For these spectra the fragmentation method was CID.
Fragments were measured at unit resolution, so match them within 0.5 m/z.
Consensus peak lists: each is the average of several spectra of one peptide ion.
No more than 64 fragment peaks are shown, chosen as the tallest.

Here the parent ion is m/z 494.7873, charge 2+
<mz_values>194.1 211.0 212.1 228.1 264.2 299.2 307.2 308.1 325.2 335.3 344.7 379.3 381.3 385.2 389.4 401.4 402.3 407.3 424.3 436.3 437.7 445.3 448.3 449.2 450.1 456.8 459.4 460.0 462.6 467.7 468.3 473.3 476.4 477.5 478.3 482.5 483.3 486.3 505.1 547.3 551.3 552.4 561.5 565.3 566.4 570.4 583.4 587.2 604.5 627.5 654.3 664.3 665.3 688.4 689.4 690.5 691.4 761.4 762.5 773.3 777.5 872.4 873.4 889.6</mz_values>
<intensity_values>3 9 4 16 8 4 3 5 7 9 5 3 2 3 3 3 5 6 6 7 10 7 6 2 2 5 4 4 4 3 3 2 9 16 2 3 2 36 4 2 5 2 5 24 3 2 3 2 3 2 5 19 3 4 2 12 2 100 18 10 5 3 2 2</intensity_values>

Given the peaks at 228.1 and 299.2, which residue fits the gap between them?
The match is alanine (A): gap 71.1, residue mass 71.0.

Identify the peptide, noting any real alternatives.
VQAELLSTK
Confidence: 99%

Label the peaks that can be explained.
211.0 b2-NH3
228.1 b2
299.2 b3
335.3 y3
448.3 y4
449.2 y4+i
561.5 y5
654.3 b6
690.5 y6
691.4 y6+i
761.4 y7
762.5 y7+i
889.6 y8

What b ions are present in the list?
b2, b3 and b6.